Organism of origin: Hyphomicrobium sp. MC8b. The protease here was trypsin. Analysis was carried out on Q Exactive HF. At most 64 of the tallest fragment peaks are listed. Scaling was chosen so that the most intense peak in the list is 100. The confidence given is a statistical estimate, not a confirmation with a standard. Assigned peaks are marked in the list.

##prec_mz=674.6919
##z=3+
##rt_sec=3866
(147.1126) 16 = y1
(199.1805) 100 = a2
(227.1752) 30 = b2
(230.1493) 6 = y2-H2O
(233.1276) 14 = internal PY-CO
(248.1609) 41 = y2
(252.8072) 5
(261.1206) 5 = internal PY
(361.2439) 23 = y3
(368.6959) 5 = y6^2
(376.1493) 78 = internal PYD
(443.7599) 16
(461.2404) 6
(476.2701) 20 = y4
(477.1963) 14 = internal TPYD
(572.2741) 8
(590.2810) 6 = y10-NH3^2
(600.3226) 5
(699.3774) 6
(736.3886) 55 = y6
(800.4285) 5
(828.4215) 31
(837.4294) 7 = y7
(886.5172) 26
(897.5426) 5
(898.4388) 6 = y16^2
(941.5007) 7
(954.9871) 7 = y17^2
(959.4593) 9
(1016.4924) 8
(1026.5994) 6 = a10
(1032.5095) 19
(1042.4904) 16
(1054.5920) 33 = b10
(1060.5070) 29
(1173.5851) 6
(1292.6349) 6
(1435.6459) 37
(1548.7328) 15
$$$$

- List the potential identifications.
  ILAGDRVTVEMTPYDLTK
Confidence in the match: 99%
Not ruled out: nothing close

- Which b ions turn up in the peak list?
  b2 and b10.

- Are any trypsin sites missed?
  Yes; the enzyme missed 1, after R6.

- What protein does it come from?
  Translation initiation factor IF-1 (infA, A0A1I7NPZ7, Hyphomicrobium facile), residues 47 to 64; it is shared, with other genes numbering 1.